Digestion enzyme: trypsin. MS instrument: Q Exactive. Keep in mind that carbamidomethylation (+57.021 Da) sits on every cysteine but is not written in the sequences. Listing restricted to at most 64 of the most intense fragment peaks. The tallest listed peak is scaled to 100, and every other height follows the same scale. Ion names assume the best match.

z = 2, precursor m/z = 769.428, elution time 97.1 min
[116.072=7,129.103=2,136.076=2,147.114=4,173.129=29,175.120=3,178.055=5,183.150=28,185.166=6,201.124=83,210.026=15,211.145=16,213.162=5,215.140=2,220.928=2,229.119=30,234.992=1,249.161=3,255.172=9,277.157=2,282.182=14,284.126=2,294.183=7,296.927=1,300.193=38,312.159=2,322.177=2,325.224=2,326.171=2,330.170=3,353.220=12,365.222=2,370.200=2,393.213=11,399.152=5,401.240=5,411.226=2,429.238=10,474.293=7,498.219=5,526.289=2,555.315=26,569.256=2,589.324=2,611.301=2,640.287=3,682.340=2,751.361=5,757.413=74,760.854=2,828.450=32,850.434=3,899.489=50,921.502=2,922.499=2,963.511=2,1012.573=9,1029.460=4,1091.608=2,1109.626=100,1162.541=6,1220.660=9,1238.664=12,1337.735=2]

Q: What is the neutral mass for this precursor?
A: Computed: 1536.841 Da. Method: (m/z − 1.00728) × 2.

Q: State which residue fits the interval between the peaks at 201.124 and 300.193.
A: The gap is 99.069, which matches valine (V), residue mass 99.068.

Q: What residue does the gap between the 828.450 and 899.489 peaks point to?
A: A residue mass of 71.037, that of alanine (A), matches the observed gap of 71.039.

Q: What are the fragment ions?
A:
* 147.114 = y1
* 474.293 = y4
* 589.324 = y5
* 757.413 = y7
* 828.450 = y8
* 899.489 = y9
* 1012.573 = y10
* 1109.626 = y11
* 555.315 = y11 2+
* 1238.664 = y12
* 1337.735 = y13
* 201.124 = b2
* 300.193 = b3
* 429.238 = b4
* 526.289 = b5
* 129.103 = y1-H2O
* 370.200 = y7-H2O 2+
* 1091.608 = y11-H2O
* 1220.660 = y12-H2O
* 282.182 = b3-H2O
* 411.226 = b4-H2O
* 173.129 = a2
* 401.240 = a4
* 183.150 = internal PI-CO
* 185.166 = internal LV-CO
* 211.145 = internal PI
* 213.162 = internal LV
* 229.119 = internal VE
* 284.126 = internal PAD
* 326.171 = internal VEP
* 353.220 = internal PIAA
* 399.152 = internal PADD
* 498.219 = internal PADDV

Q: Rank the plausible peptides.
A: SLVEPIAAPADDVLK
Certainty: 99%

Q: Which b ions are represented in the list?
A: b2, b3, b4 and b5.

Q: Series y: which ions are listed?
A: y1, y4, y5, y7, y8, y9, y10, y11, y12 and y13.